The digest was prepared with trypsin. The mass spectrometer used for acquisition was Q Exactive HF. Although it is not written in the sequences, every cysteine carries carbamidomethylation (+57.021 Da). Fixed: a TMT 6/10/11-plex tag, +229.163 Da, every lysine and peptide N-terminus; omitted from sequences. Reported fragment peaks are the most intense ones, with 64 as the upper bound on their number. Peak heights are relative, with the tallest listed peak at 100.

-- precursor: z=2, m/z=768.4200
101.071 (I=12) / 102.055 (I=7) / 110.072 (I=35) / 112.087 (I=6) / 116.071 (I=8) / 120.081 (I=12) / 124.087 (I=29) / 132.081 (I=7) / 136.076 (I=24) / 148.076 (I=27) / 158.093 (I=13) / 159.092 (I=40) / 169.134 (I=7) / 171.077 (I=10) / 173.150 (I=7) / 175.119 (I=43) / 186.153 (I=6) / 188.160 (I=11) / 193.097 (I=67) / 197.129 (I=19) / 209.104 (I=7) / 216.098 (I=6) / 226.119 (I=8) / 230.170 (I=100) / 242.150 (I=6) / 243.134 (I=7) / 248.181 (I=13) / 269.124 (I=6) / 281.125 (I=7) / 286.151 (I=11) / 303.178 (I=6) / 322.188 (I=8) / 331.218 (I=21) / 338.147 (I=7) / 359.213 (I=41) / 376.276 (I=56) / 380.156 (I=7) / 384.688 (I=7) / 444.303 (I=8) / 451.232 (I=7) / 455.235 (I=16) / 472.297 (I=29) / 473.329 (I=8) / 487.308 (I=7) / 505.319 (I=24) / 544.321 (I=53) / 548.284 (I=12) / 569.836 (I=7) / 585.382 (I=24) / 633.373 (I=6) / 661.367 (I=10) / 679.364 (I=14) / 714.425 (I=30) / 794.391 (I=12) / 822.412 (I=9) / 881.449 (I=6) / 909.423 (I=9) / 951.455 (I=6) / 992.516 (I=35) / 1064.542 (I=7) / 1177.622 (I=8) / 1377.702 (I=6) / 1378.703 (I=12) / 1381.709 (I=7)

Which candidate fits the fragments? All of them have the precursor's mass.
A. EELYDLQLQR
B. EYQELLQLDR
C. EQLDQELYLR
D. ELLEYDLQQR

ELLEYDLQQR (D). b and y ion matches: 6 for A, 3 for B, 3 for C and 12 for D.

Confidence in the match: 99%
Fragment assignments:
230.170 cleaved tag
544.321 y4
175.119 y1
359.213 b1
992.516 b6
714.425 b4
472.297 b2
585.382 b3
136.076 immonium Y
331.218 a1
158.093 y1-NH3
101.071 immonium Q
286.151 y2-NH3
822.412 y6
444.303 a2
1177.622 y9
102.055 immonium E
1064.542 y8
303.178 y2
951.455 y7
112.087 immonium R-NH3